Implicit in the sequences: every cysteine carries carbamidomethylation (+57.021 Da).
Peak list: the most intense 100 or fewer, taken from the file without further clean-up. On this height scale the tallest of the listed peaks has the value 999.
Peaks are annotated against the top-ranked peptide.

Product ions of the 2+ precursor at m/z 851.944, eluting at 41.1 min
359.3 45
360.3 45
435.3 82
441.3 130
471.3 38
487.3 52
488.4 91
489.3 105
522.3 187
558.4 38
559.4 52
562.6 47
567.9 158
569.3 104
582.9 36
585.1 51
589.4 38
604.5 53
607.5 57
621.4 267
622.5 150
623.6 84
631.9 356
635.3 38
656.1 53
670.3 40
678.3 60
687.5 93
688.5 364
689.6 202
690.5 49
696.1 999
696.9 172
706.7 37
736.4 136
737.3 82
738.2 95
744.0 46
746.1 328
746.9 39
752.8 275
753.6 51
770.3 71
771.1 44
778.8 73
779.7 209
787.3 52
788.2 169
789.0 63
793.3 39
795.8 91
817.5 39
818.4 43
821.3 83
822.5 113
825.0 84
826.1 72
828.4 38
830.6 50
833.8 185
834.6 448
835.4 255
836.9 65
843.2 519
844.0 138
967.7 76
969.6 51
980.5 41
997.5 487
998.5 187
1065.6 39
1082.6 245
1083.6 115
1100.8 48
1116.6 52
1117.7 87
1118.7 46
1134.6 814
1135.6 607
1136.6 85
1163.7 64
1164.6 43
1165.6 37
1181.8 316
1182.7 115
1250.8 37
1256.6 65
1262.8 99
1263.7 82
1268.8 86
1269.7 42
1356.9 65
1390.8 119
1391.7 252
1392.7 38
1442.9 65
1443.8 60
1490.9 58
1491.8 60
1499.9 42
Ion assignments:
435.3: y(4)
522.3: y(5) +S
621.4: y(6) +V
736.4: y(7) +D
997.5: y(9) +FN
1134.6: y(10) +H
567.9: y(10)^2
1262.8: y(11) +K
631.9: y(11)^2
1490.9: y(13) +LD
746.1: y(13)^2
441.3: b(4)
569.3: b(5) +K
967.7: b(8) +HFN
1082.6: b(9) +D
1181.8: b(10) +V
1268.8: b(11) +S
1442.9: b(13) +SS
604.5: y(6)-NH3
980.5: y(9)-NH3
1116.6: y(10)-H2O
1117.7: y(10)-NH3
688.5: b(6)-H2O
1065.6: b(9)-NH3
1163.7: b(10)-H2O
1250.8: b(11)-H2O
843.2: precursor-H2O^2
689.6: b(6)-H2O 13C
737.3: y(7) 13C
998.5: y(9) 13C
1083.6: b(9) 13C
1118.7: y(10)-NH3 13C
1135.6: y(10) 13C
1182.7: b(10) 13C
1263.7: y(11) 13C
1269.7: b(11) 13C
1443.8: b(13) 13C
1491.8: y(13) 13C
Peptide candidates:
  LVLDKHFNDVSSSNK | 99%
Modifications: none; Elemental formula: C74H119N21O25; Theoretical neutral mass: 1701.8686 Da; Matched intensity: 52%; From protein: Isochorismatase family protein (NWMN_2544, A0A0H3KAV1); Protein positions: 49-63; Species: Staphylococcus aureus; Stretches of unproven order: L1-V2, L3-D4, F7-N8, N14-K15

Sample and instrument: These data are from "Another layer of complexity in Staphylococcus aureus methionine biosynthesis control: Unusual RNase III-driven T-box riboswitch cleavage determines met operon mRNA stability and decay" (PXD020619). Taxon: Staphylococcus aureus subsp. aureus str. Newman. Experimental condition: strain: Newman; material: cells; medium: chemically defined medium without methionine; treatment: methionine addition after methionine deprivation; dose: 10 mM methionine; time: 240 min after methionine addition; method: Orbitrap Elite, label-free. Proteins were cut into peptides with trypsin. Peptides were fragmented with CID. Fragment masses are of low resolution, good to about 0.5 m/z.